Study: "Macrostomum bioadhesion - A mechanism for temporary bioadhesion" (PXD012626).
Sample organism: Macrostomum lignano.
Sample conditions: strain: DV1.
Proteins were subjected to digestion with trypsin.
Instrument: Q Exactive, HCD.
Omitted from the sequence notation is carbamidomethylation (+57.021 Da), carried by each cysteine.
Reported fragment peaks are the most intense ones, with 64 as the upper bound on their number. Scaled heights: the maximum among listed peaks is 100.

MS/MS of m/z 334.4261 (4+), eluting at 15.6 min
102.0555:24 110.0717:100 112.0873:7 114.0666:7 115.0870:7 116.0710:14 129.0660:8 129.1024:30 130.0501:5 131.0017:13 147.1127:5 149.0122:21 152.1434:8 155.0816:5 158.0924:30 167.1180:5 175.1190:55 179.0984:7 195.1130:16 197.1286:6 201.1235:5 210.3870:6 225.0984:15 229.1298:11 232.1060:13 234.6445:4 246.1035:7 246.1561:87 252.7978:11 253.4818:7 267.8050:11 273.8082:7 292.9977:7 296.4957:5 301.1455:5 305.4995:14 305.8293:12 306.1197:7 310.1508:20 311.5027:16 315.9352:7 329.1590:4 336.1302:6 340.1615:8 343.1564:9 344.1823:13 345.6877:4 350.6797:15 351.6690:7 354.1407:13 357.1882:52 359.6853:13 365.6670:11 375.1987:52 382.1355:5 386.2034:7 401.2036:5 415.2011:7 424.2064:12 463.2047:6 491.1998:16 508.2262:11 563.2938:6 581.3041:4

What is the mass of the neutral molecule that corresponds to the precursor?
1333.675 Da, found by subtracting 1.00728 from the m/z and multiplying the difference by 4.

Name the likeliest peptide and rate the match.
{"HSEHKVEIEAR": "confident, 99%"}

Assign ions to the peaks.
imm. H (110.0717) | y(2)+ (246.1561) | y(1)+ (175.1190) | y(3)+ (375.1987) | y(3)-H2O+ (357.1882) | y(1)-NH3+ (158.0924) | imm. E (102.0555) | b(5)++ (310.1508) | b(4)+ (491.1998) | b(2)+ (225.0984) | b(6)-H2O++ (350.6797) | b(6)++ (359.6853) | b(3)+ (354.1407) | b(7)++ (424.2064) | y(2)-NH3+ (229.1298) | b(4)++ (246.1035) | imm. R-NH3 (112.0873) | b(7)-H2O++ (415.2011) | y(3)-H2O++ (179.0984) | a(4)+ (463.2047) | b(3)-H2O+ (336.1302) | b(5)-H2O++ (301.1455)